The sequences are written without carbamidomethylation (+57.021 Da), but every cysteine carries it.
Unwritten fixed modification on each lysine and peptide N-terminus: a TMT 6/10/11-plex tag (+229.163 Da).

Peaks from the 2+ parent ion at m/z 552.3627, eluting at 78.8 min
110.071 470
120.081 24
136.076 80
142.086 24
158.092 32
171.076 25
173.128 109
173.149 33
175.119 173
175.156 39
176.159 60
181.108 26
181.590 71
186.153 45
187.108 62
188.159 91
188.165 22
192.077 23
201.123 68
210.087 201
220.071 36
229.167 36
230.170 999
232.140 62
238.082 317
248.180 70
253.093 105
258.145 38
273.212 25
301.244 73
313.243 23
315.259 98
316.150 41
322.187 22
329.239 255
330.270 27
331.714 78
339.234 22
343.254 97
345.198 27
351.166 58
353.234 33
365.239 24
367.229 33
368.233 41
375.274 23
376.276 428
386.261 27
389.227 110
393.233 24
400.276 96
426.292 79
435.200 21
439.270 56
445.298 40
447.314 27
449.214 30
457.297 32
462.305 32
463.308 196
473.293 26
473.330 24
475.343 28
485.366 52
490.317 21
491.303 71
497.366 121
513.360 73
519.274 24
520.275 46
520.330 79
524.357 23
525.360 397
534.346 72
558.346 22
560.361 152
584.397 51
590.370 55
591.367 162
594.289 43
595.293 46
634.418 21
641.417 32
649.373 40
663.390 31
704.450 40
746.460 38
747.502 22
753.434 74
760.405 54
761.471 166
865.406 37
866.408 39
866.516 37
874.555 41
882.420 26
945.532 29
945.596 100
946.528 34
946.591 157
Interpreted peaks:
m/z 230.17: tag ion
m/z 315.26: a1
m/z 343.25: b1
m/z 376.28: y1
m/z 400.28: b2
m/z 445.30: y2-H2O
m/z 463.31: y2
m/z 485.37: a3
m/z 513.36: b3
m/z 520.33: y3
m/z 584.40: b4
m/z 591.37: y4
m/z 641.42: b5
m/z 704.45: y5
m/z 761.47: y6
Proposed sequence: IGIAGSK
Confidence in the match: 0.99
Alternative assignments: n/a
PTMs: only the fixed ones | Mass error: -0.7 ppm | Explained intensity: 32% | Backbone bonds with an ion: 6 of 6

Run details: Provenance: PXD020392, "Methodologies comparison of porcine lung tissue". The sample was sourced from Sus scrofa domesticus. Recorded for this sample: material: lung tissue; tmt mix: control and hydrogen sulfide inhalation lung samples; fraction: fraction 4. Enzyme: trypsin. The measurements used Orbitrap Fusion Lumos as the mass spectrometer and HCD for fragmentation.